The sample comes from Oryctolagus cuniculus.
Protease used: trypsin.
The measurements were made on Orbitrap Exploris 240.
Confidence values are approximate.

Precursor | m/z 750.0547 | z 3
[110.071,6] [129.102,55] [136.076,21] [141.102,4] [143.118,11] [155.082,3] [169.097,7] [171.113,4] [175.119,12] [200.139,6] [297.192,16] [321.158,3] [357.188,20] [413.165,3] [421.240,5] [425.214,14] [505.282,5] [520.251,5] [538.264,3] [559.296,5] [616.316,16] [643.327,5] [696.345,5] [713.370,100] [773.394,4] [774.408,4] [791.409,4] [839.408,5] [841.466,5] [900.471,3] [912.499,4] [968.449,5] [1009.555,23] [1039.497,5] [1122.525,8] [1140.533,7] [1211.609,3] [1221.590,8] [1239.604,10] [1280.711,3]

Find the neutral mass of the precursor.
In daltons, 2247.142, from (m/z − 1.00728) × 3.

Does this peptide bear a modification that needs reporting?
No, none to report.

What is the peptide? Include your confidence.
GLYDGPVHEATVPAKPGGGAQAR (0.99)

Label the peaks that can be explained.
110.071 [imm H], 136.076 [imm Y], 141.102 [internal PA-CO], 143.118 [a(2)], 155.082 [internal GP], 169.097 [internal PA], 171.113 [b(2)], 175.119 [y(1)], 200.139 [internal AK], 297.192 [internal PAK], 357.188 [y(8)++], 421.240 [y(9)++], 505.282 [y(11)++], 520.251 [b(10)++], 559.296 [y(6)], 616.316 [y(7)], 696.345 [y(8)-NH3], 713.370 [y(8)], 839.408 [b(8)], 841.466 [y(9)], 900.471 [y(19)++], 912.499 [y(10)], 968.449 [b(9)], 1009.555 [y(11)], 1039.497 [b(10)], 1122.525 [b(11)-H2O], 1140.533 [b(11)], 1211.609 [a(12)], 1221.590 [b(12)-H2O], 1239.604 [b(12)], 1280.711 [y(14)]

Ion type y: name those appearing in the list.
y1, y6, y7, y8, y9, y10, y11, y14 and y19.

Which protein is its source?
Dihydropyrimidinase like 4 (DPYSL4, G1TQI2), residues 483 to 505.